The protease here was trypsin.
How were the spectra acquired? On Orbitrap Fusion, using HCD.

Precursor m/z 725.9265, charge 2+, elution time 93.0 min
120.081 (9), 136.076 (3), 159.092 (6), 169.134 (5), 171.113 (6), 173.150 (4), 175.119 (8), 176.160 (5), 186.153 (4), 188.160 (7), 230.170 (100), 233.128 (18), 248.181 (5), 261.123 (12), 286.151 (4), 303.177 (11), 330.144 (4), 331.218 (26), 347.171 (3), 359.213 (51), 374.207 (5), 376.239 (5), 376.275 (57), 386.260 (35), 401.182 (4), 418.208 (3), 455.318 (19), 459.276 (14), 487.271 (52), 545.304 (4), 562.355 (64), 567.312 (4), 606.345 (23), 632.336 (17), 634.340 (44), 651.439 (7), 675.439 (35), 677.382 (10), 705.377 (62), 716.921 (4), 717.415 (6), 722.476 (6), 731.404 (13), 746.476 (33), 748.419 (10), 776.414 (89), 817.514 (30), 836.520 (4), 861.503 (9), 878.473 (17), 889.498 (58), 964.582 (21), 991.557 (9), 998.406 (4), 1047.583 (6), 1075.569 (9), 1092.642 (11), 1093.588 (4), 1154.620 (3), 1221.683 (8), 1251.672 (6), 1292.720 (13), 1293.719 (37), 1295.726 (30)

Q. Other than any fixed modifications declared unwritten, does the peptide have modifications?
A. Yes. Present: a TMT 6/10/11-plex tag on the N-terminus and a TMT 6/10/11-plex tag on K8.

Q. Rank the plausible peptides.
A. [TMT6plex]-EQFAALWK[TMT6plex]
How sure: 0.99
Not ruled out: -

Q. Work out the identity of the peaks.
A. 376.275 [y1], 562.355 [y2], 675.439 [y3], 746.476 [y4], 817.514 [y5], 964.582 [y6], 1092.642 [y7], 359.213 [b1], 487.271 [b2], 634.340 [b3], 705.377 [b4], 776.414 [b5], 889.498 [b6], 1075.569 [b7], 331.218 [a1], 459.276 [a2], 606.345 [a3], 677.382 [a4], 748.419 [a5], 861.503 [a6], 1047.583 [a7], 716.921 [p-H2O^2], 717.415 [p-NH3^2], 347.171 [internal QFA], 418.208 [internal QFAA], 120.081 [immonium F], 159.092 [immonium W], 230.170 [cleaved tag]

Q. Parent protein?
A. Calcium-binding protein (Scp2, O16158), residues 156 to 163 (other genes whose proteins hold it: 1).